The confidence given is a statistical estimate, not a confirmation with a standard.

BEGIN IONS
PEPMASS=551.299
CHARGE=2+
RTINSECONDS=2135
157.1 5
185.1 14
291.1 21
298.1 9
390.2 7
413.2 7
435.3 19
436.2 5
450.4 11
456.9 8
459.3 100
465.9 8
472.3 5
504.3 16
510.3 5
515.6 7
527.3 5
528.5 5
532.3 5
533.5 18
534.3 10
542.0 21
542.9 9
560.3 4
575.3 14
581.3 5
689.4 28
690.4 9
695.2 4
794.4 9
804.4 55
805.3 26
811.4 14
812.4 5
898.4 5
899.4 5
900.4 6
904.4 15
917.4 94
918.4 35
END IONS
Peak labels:
291.1: y3
390.2: y4
504.3: y5
575.3: y6
689.4: y7
804.4: y8
917.4: y9
459.3: y9++
185.1: b2
298.1: b3
413.2: b4
527.3: b5
811.4: b8
898.4: b9
899.4: y9-H2O
900.4: y9-NH3
450.4: y9-H2O++
510.3: b5-NH3
581.3: b6-NH3
695.2: b7-NH3
794.4: b8-NH3
157.1: a2
542.0: parent-H2O++
690.4: y7 13C
805.3: y8 13C
812.4: b8 13C
918.4: y9 13C
Candidate peptides:
  AILDNANVSGK (0.99)
Chemical formula: C46H80N14O17
Share of listed intensity explained: 82%
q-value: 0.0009
Residues the ladder does not order: A1-I2, G10-K11

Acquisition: Digested with trypsin. Fragmentation by CID; spectra measured on LTQ Orbitrap Velos. Fragment tolerance: 0.5 m/z.